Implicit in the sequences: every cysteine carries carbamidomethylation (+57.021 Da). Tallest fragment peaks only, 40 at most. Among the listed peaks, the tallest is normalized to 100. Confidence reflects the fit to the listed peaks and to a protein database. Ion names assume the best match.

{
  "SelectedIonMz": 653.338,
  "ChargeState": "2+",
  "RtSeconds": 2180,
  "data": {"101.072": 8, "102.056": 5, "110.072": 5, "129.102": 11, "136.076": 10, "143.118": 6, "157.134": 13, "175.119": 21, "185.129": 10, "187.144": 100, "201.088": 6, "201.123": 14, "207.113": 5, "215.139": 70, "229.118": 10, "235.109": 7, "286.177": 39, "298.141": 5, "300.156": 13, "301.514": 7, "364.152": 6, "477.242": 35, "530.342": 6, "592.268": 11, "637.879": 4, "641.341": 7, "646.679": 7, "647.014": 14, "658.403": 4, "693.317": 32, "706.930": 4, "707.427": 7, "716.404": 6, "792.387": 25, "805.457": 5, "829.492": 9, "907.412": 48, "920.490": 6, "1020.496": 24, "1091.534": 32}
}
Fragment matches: y1+ (175.119), y5+ (477.242), y6+ (592.268), y7+ (693.317), y8+ (792.387), y9+ (907.412), y10+ (1020.496), y11+ (1091.534), b2+ (215.139), b3+ (286.177), a2+ (187.144), internal LA-CO (157.134), internal LA (185.129), internal VT (201.123), internal LD (229.118), internal ALD (300.156)
Top candidate: TLALDVTDSGSAR, high
Molecular formula: C53H92N16O22
Calculated monoisotopic mass: 1304.6572 Da
Share of listed intensity explained: 76%
Cleavages seen: 8 of 12
Measured neutral mass: 1304.661 Da

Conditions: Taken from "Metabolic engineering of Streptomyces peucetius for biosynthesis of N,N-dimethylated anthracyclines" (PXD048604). Sample species: Streptomyces peucetius subsp. caesius. The protease here was trypsin. Spectra were recorded on Q Exactive HF using HCD fragmentation.